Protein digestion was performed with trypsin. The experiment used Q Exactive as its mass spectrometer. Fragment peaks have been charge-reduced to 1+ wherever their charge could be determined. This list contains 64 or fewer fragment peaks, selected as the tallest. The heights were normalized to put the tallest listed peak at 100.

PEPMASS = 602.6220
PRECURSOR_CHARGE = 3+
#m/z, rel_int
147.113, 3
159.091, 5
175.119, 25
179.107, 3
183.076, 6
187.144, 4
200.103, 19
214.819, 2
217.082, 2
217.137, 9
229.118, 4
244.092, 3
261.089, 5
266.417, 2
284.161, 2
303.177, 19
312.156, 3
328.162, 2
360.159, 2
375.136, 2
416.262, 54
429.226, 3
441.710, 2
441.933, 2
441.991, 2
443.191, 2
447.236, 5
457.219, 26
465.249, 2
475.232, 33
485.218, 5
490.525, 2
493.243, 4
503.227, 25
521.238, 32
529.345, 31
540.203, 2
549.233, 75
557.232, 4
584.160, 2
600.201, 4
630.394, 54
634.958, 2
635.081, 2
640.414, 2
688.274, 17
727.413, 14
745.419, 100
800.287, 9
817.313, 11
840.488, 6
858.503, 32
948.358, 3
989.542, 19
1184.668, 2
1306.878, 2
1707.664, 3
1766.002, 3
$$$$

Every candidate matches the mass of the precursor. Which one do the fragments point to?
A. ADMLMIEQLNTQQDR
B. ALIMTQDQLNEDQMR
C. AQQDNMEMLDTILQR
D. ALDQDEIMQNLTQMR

AQQDNMEMLDTILQR, choice C. Match counts for b and y ions: 1 for A, 1 for B, 15 for C and 1 for D.

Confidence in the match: 0.99
Assignments: 745.42 = y6, 630.39 = y5, 416.26 = y3, 858.50 = y7, 529.35 = y4, 175.12 = y1, 303.18 = y2, 989.54 = y8, 200.10 = b2, 688.27 = b6, 727.41 = y6-H2O, 817.31 = b7, 800.29 = b7-NH3, 183.08 = b2-NH3, 840.49 = y7-H2O, 261.09 = ME internal, 557.23 = b5, 229.12 = LD internal, 244.09 = QD internal, 948.36 = b8, 328.16 = b3, 443.19 = b4, 540.20 = b5-NH3, 360.16 = MLD internal, 375.14 = NME internal, 217.08 = DT internal